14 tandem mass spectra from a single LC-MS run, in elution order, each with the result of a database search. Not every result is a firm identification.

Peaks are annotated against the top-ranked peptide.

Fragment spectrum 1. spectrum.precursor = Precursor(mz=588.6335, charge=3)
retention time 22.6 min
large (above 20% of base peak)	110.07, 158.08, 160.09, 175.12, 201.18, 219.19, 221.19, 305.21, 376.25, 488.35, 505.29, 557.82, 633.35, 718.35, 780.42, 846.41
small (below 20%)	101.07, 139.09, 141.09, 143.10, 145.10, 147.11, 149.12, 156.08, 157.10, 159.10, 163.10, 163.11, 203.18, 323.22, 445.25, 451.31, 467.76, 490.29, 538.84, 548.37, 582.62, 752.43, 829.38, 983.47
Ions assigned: y1 +R = 175.12, y7 = 718.35, y8 +Q = 846.41, y9 +H = 983.47, b1 +[iTRAQ8plex]-A = 376.25, b2 +E = 505.29, b3 +Q = 633.35, b4 +F = 780.42, y8-NH3 = 829.38, a4 = 752.43, p-NH3(3+) = 582.62, imm Q = 101.07, imm H = 110.07
Candidate sequences:
1. [iTRAQ8plex]-AEQFHQEASQAGR isolated at M+1 - 99%
Chemical formula: C67[13C]7H115N24[15N]O25
Protein match: Uncharacterized protein (C7M84_012202, A0A3R7PX85)
Species: Penaeus vannamei
Neutral mass: 1762.879 Da (M+1 peak)

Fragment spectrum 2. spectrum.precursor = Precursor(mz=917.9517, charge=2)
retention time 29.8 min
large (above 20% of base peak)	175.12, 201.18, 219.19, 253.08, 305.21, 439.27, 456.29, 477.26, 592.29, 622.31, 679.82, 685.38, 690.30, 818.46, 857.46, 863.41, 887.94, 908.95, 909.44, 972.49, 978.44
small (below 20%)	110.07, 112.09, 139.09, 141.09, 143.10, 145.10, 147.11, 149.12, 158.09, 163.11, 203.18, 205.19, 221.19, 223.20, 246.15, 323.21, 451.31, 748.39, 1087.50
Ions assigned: y1 +R = 175.12, y2 +A = 246.15, y4 +PL = 456.29, y7 +WSQ = 857.46, y8 +D = 972.49, y9 +D = 1087.50, y10(2+) +R = 622.31, y11(2+) +D = 679.82, b2 +[iTRAQ8plex]-GN[Deamidated] = 477.26, b3 +D = 592.29, b4 +R = 748.39, b5 +D = 863.41, b6 +D = 978.44, b9(2+) +WSQ = 690.30, y1-NH3 = 158.09, y4-NH3 = 439.27, p-H2O(2+) = 908.95, p-NH3(2+) = 909.44, imm R-NH3 = 112.09
Candidate sequences:
1. [iTRAQ8plex]-GN[Deamidated]DRDDWSQPLAR - 99%
Chemical formula: C70[13C]7H119N24[15N]O27
Precursor mass error: -1.3 ppm
Protein match: RNA helicase (C7M84_006115, A0A3R7PL42)
Species: Penaeus vannamei
Neutral mass: 1833.889 Da

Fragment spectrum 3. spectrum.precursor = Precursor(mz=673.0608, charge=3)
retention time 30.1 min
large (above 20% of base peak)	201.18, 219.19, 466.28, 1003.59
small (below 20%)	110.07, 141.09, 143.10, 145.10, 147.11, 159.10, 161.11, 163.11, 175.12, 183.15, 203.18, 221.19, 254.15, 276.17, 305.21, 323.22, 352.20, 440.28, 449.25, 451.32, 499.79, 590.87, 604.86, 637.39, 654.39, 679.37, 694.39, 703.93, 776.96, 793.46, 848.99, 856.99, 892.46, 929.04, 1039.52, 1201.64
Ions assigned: y1 +R = 175.12, y4 +PPP = 466.28, y6 +VE = 694.39, y7 +V = 793.46, y11(2+) = 776.96, b3(2+) +[iTRAQ8plex]-C[Carbamidomethyl]TK[iTRAQ8plex] = 499.79, y3-NH3 = 352.20, y4-NH3 = 449.25
Candidate sequences:
1. [iTRAQ8plex]-C[Carbamidomethyl]TK[iTRAQ8plex]P[Oxidation]IVVEPPPR - 60%
Neutral mass: 2016.161 Da

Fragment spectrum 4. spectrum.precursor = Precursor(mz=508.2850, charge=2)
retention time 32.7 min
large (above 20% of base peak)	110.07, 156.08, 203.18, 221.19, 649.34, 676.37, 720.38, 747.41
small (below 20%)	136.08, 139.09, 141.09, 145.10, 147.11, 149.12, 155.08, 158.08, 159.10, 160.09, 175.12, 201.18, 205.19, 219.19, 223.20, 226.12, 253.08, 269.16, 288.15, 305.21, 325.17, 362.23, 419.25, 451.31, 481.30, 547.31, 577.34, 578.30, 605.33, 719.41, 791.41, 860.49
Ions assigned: y1 +H = 156.08, y2 +L = 269.16, b1 +[iTRAQ8plex]-G = 362.23, b2 +G = 419.25, b3 +W = 605.33, b4 +A = 676.37, b5 +A = 747.41, b6 +L = 860.49, a3 = 577.34, imm H = 110.07
Candidate sequences:
1. [iTRAQ8plex]-GGWAALH - 99%
Chemical formula: C40[13C]7H70N13[15N]O11
Precursor mass error: +0.1 ppm
Protein match: Uncharacterized protein (C7M84_010185, A0A3R7QLS4)
Species: Penaeus vannamei
Neutral mass: 1014.555 Da
Cleavage: one end was not made by the enzyme

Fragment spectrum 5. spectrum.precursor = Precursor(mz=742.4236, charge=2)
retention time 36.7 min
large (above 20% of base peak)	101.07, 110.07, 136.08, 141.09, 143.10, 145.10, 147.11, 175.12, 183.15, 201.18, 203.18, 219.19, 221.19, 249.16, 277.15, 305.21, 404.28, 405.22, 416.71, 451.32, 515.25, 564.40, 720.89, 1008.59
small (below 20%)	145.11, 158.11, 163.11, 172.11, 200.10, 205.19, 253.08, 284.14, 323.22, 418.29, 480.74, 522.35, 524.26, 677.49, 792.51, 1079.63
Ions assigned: y1 +K[iTRAQ8plex] = 451.32, y2 +L = 564.40, y3 +L = 677.49, y4 +D = 792.51, y6 +SE = 1008.59, y7 +A = 1079.63, b2 +YI = 277.15, b3 +Q = 405.22, a2 = 249.16, imm Q = 101.07, imm Y = 136.08
Candidate sequences:
1. YIQASEDLLK[iTRAQ8plex] - 99%
Chemical formula: C60[13C]7H110N15[15N]O21
Precursor mass error: +6.0 ppm
Neutral mass: 1482.833 Da

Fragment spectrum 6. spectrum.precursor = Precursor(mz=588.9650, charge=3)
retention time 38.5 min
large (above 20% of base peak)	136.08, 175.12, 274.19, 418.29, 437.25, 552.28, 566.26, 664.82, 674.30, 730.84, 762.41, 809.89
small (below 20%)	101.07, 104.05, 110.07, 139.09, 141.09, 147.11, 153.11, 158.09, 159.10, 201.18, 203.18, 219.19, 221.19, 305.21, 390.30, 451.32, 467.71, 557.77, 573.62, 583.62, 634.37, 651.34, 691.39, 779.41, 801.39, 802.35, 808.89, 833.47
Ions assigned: none
Candidate sequences: no peptide assigned
Neutral mass: 1763.873 Da

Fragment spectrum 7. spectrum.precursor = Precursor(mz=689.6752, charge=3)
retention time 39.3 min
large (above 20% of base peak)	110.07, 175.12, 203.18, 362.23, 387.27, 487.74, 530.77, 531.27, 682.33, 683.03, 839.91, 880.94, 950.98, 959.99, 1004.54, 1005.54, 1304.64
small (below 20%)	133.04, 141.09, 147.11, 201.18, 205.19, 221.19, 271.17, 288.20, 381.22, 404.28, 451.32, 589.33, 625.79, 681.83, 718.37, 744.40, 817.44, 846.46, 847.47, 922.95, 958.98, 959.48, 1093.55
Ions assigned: y1 +R = 175.12, y2 +L = 288.20, y6 = 718.37, y7 +V = 817.44, y9 +FE = 1093.55, b1 +[iTRAQ8plex]-V = 404.28, b6(2+) = 487.74, b8(2+) +FE = 625.79, y2-NH3 = 271.17, imm H = 110.07, imm C(cam) = 133.04
Candidate sequences:
1. [iTRAQ8plex]-VTGC[Carbamidomethyl]HDFEVTAEELR - 85%
Chemical formula: C81[13C]7H139N24[15N]O30S
Precursor mass error: -0.4 ppm
Neutral mass: 2066.004 Da
Cleavage: one end was not made by the enzyme

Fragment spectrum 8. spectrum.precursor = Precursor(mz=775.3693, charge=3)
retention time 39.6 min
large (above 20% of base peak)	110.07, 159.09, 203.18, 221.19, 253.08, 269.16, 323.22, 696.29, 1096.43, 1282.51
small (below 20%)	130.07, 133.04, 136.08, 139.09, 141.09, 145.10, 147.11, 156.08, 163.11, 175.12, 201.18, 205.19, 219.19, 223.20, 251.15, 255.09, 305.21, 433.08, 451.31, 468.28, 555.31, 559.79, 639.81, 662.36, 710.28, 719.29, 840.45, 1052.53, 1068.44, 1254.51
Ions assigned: y1 +R = 175.12, y6 = 840.45, y8 +PD = 1052.53, b1 +[iTRAQ8plex]-Y = 468.28, b2 +S = 555.31, imm H = 110.07, imm Y = 136.08, imm W = 159.09
Candidate sequences:
1. [iTRAQ8plex]-YSPENFDNPDIQTHWR isolated at M+1 - 35%
2. [iTRAQ8plex]-YSPEN[Deamidated]FDNPDIQTHWR - 15%
Either deamidation, or the instrument picked a heavier isotope.
Neutral mass: 2323.086 Da (M+1 peak)

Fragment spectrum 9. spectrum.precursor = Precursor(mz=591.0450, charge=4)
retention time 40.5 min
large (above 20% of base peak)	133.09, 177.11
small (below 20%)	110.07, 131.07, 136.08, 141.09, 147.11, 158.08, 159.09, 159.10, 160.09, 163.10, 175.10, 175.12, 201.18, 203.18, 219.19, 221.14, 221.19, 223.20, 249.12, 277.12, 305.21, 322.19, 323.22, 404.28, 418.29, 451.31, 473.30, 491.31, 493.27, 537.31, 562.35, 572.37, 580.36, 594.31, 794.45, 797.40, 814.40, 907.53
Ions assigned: y1 +K[iTRAQ8plex] = 451.31, y2 +E = 580.36, y4 +GC[Carbamidomethyl] = 797.40, b2 +[iTRAQ8plex]-GM = 493.27, b3 +T = 594.31, b5 +YG = 814.40, y2-H2O = 562.35, imm Y = 136.08, intact tag = 305.21
Candidate sequences:
1. [iTRAQ8plex]-GMTYGITSFGSSAGC[Carbamidomethyl]EK[iTRAQ8plex] - 90%
Chemical formula: C87[13C]14H161N25[15N]2O33S2
Precursor mass error: -3.9 ppm
Neutral mass: 2360.151 Da
Cleavage: one end was not made by the enzyme

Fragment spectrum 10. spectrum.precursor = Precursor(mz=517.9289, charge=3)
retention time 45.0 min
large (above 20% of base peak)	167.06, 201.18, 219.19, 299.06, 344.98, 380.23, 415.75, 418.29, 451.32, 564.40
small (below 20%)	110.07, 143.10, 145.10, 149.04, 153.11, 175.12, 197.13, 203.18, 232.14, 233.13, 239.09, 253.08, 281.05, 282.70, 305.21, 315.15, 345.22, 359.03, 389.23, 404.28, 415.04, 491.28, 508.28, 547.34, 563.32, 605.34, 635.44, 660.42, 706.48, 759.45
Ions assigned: y1 +R = 175.12, y2 +G = 232.14, y3 +L = 345.22, y4 +Y = 508.28, y5 +P = 605.34, b2 +[iTRAQ8plex]-AD = 491.28
Candidate sequences:
1. [iTRAQ8plex]-ADFDAVPYLGR with an aluminium ion in place of three protons (+23.958 Da) (unlocalised) - 40%
Neutral mass: 1550.765 Da

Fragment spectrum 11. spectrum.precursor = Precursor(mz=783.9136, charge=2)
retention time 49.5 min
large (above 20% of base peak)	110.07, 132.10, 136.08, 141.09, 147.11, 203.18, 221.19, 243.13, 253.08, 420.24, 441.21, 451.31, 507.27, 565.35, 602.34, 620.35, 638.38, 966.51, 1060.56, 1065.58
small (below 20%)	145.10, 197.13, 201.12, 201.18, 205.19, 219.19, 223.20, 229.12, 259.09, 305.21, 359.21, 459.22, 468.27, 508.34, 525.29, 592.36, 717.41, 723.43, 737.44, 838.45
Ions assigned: y1 +L = 132.10, y9 = 1060.56, b1 +[iTRAQ8plex]-D = 420.24, b2 +S = 507.27, b3 +L = 620.35, b4 +P = 717.41, y2-H2O = 243.13, b3-H2O = 602.34, a3 = 592.36, PPYT internal = 459.22, imm Y = 136.08
Candidate sequences:
1. [iTRAQ8plex]-DSLPPYTVEEL - 98%
Chemical formula: C64[13C]7H111N14[15N]O24
Precursor mass error: -0.3 ppm
Neutral mass: 1565.813 Da
Cleavage: one end was not made by the enzyme

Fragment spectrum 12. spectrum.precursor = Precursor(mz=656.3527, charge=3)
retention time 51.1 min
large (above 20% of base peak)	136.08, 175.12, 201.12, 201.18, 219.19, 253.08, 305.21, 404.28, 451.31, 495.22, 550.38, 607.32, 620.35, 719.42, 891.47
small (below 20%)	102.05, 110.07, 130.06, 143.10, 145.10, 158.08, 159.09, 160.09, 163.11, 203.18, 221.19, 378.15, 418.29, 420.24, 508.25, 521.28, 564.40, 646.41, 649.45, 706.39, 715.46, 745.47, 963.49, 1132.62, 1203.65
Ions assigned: y1 +R = 175.12, y4 +FGE = 508.25, y5 +V = 607.32, y6 +V = 706.39, y8 +GQ = 891.47, b1 +[iTRAQ8plex]-D = 420.24, b2 +T = 521.28, b3 +V = 620.35, b4 +V = 719.42, b6 +EN[Deamidated] = 963.49, imm E = 102.05
Candidate sequences:
1. [iTRAQ8plex]-DTVVEN[Deamidated]LGQVVFGER - 90%
2. [iTRAQ8plex]-DTVVENLGQVVFGER isolated at M+1 - 5%
Either deamidation, or the instrument picked a heavier isotope.
Chemical formula: C79[13C]7H139N22[15N]O29
Precursor mass error: +2.5 ppm
Protein match: Transmembrane 9 superfamily member (C7M84_013573, A0A423SVY9)
Species: Penaeus vannamei
Neutral mass: 1966.036 Da

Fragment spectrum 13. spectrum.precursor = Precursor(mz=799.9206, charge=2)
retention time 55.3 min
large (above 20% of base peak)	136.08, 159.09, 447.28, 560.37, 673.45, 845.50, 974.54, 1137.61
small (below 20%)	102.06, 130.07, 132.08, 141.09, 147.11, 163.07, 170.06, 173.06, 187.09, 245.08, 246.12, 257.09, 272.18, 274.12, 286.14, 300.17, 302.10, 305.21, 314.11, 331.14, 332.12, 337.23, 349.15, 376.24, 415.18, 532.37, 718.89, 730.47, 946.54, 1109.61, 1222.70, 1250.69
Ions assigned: y2 +SG = 163.07, y3 +W = 349.15, b1 +[iTRAQ8plex]-A = 376.24, b2 +A = 447.28, b3 +I = 560.37, b4 +L = 673.45, b5 +G = 730.47, b6 +D = 845.50, b7 +E = 974.54, b8 +Y = 1137.61, b9 +L = 1250.69, y3-H2O = 331.14, a3 = 532.37, a7 = 946.54, a8 = 1109.61, a9 = 1222.70, GD internal = 173.06, DE internal = 245.08, LW-CO internal = 272.18, LW internal = 300.17, GDE internal = 302.10, LGDE internal = 415.18, imm E = 102.06, imm Y = 136.08, imm W = 159.09
Candidate sequences:
1. [iTRAQ8plex]-AAILGDEYLWSG - 99%
Chemical formula: C67[13C]7H111N16[15N]O22
Precursor mass error: -1.8 ppm
Protein match: Metalloendopeptidase (C7M84_020532, A0A3R7QAF3)
Species: Penaeus vannamei
Neutral mass: 1597.827 Da
Cleavage: one end was not made by the enzyme

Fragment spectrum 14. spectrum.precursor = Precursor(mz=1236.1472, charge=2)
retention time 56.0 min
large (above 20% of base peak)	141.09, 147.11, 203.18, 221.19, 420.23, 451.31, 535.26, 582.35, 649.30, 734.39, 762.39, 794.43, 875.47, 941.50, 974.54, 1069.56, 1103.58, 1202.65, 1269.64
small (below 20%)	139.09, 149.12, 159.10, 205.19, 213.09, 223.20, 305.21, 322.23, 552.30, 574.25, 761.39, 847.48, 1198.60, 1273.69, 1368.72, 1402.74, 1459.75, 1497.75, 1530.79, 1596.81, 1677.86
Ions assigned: y1 +K[iTRAQ8plex] = 451.31, y2 +M = 582.35, y4 +PD = 794.43, y5 +F = 941.50, y7 +GA = 1069.56, y8 +E = 1198.60, y9 +A = 1269.64, y10 +V = 1368.72, y11 +E = 1497.75, y12 +V = 1596.81, b1 +[iTRAQ8plex]-D = 420.23, b2 +D = 535.26, b3 +N = 649.30, b4 +L = 762.39, b5 +I = 875.47, b6 +V = 974.54, b7 +E = 1103.58, b8 +V = 1202.65, b9 +A = 1273.69, b10 +E = 1402.74, b11 +G = 1459.75, b12 +A = 1530.79, b13 +F = 1677.86, a4 = 734.39, a5 = 847.48, PD internal = 213.09
Candidate sequences:
1. [iTRAQ8plex]-DDNLIVEVAEGAFPDMK[iTRAQ8plex] - 99%
Chemical formula: C95[13C]14H175N25[15N]2O35S
Precursor mass error: -3.1 ppm
Protein match: U2 snRNP-associated SURP motif-containing protein (C7M84_024717, A0A3R7PTF3)
Species: Penaeus vannamei
Neutral mass: 2470.280 Da
Cleavage: one end was not made by the enzyme

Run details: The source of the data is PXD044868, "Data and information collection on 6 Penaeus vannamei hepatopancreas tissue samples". The sample originates from Penaeus vannamei. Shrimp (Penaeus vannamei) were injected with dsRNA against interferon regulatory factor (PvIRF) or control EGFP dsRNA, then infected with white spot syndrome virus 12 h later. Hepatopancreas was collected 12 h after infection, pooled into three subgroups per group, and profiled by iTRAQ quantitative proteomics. Sample conditions: material: hepatopancreas; treatment: white spot syndrome virus infection; time: 12 h post infection. Digestion protease: trypsin. The mass spectrometer was Q Exactive HF.